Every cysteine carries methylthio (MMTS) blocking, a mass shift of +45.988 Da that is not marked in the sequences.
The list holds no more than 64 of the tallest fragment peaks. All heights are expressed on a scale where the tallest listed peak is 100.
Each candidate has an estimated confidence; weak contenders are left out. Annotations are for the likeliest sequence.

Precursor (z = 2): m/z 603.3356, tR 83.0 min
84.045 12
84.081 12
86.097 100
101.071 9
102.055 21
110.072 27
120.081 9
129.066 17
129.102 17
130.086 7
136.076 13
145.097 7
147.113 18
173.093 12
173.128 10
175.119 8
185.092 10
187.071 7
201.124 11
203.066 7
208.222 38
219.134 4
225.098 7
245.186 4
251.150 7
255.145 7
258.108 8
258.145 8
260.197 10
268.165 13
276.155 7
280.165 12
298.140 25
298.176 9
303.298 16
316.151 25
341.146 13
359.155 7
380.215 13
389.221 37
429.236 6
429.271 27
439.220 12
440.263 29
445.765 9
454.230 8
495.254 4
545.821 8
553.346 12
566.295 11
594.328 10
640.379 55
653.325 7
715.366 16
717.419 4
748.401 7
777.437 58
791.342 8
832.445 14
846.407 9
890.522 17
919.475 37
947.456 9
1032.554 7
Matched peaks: 175.119 (y1), 440.263 (y4), 553.346 (y5), 640.379 (y6), 777.437 (y7), 389.221 (y7++), 890.522 (y8), 445.765 (y8++), 545.821 (y10++), 203.066 (b2), 316.151 (b3), 429.236 (b4), 566.295 (b5), 653.325 (b6), 255.145 (y2-NH3), 380.215 (y7-H2O++), 298.140 (b3-H2O), 748.401 (b7-H2O), 594.328 (precursor-H2O++), 173.128 (SI-CO internal), 201.124 (SI internal), 225.098 (HS internal), 251.150 (IH internal), 280.165 (SLP-H2O internal), 298.176 (SLP internal), 86.097 (imm. L/I), 110.072 (imm. H)
Best candidate: DSIIHSLPAPR [99%]
Theoretical neutral mass: 1204.6564 Da | Error: +0.2 ppm | Explained intensity: 54% | Protein: Paternally-expressed gene 3 protein (Peg3, Q3URU2) | Protein positions: 718-728 | Species: Mus musculus | Residues whose order the peaks leave open: P8-P10

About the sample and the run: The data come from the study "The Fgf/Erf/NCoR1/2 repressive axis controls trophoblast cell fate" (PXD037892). The sample material stems from Mus musculus. Experimental condition: strain: TSGFP trophoblast stem cell line; material: trophoblast stem cells; genotype: Tbl1x-3xFlag overexpression; treatment: PD0325901; dose: 3 µM; extract: anti-FLAG co-immunoprecipitation of nuclear extract, on-bead digest; method: Q Exactive HF. Digestion: trypsin. MS/MS fragmentation: HCD.